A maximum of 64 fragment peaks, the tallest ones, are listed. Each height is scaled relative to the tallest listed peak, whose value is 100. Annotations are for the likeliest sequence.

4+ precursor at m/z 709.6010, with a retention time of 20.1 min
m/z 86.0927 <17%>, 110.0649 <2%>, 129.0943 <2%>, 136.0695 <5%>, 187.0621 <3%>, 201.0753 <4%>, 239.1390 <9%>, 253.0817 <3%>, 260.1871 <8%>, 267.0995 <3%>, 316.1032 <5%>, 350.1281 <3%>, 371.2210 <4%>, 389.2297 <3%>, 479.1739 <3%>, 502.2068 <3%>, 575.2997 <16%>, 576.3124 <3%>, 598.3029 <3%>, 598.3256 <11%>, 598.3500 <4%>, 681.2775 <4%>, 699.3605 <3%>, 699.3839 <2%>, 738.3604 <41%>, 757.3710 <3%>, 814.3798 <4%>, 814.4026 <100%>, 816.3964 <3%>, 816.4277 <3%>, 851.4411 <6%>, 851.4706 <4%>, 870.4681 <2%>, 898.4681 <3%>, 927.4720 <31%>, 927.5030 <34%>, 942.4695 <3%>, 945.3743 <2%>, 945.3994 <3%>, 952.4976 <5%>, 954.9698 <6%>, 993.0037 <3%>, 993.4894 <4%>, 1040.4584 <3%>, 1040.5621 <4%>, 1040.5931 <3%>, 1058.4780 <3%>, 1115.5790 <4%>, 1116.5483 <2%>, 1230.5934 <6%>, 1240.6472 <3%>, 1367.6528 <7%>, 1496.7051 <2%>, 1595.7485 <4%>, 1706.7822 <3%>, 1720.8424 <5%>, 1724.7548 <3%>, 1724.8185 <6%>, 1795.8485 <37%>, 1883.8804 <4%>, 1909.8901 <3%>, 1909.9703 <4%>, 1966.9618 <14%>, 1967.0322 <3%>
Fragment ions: y5 575.2997, y6 +Y 738.3604, y7 +I 851.4411, y8 +T 952.4976, y9 +Y 1115.5790, y10 +D 1230.5934, y11 +H 1367.6528, y12 +E 1496.7051, y13 +V 1595.7485, y14 +E 1724.8185, y15 +A 1795.8485, y16^2 +I 954.9698, b5 598.3256, b6 +T 699.3839, b7 +D 814.4026, b8 +L 927.5030, b9 +I 1040.5621, b11 +AE 1240.6472, b15 1720.8424, b16 +Y 1883.8804, b16^2 942.4695, b17^2 +T 993.0037, b21^3 816.3964, y14-H2O 1706.7822, b17-H2O 1966.9618, YGEE internal 479.1739
Possible identities:
* (cam)-VRLGDTDLIAEVEHDYTIYGEELK [0.70]

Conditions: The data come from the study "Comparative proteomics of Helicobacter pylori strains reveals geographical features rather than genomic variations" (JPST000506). Sample conditions: organism: Helicobacter pylori. Enzyme: trypsin.